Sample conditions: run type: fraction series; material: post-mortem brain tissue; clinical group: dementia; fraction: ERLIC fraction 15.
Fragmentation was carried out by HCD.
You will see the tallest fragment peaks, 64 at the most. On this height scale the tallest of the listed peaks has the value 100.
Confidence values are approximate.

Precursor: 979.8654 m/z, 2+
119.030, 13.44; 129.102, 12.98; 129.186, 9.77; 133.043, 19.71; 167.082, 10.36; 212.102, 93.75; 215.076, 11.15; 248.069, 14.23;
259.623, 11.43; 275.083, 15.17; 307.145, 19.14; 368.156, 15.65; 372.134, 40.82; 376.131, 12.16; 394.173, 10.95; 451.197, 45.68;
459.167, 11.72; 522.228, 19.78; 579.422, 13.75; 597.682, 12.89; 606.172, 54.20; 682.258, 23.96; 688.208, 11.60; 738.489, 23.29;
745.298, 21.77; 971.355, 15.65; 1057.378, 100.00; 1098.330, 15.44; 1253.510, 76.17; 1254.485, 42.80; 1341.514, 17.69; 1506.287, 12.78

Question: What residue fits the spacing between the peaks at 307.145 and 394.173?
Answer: The gap equals 87.028 and corresponds to serine (S), which has a residue mass of 87.032.

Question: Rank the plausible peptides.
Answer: PNC[Carbamidomethyl]SC[Carbamidomethyl]SPVGSC[Carbamidomethyl]AC[Carbamidomethyl]AGSC[Carbamidomethyl]K
ID confidence: very strong, 99%

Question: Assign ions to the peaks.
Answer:
129.102,y1-H2O
133.043,Imm-C(cam)
212.102,b2
248.069,internal-C[Carbamidomethyl]S
275.083,internal-NC[Carbamidomethyl]
307.145,y2
372.134,b3
376.131,internal-GSC[Carbamidomethyl]A
394.173,y3
451.197,y4
459.167,b4
522.228,y5
682.258,y6
688.208,b6-H2O
971.355,prec-NH3²⁺
1057.378,y10
1253.510,y12

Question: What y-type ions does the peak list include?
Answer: y2, y3, y4, y5, y6, y10 and y12.

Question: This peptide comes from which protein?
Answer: Metallothionein-1X (MT1X, P80297), residues 3 to 20.

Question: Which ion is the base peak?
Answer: Ion: y10. m/z: 1057.378. Corresponds to the last 10 residues (GSCACAGSCK), charge 1+.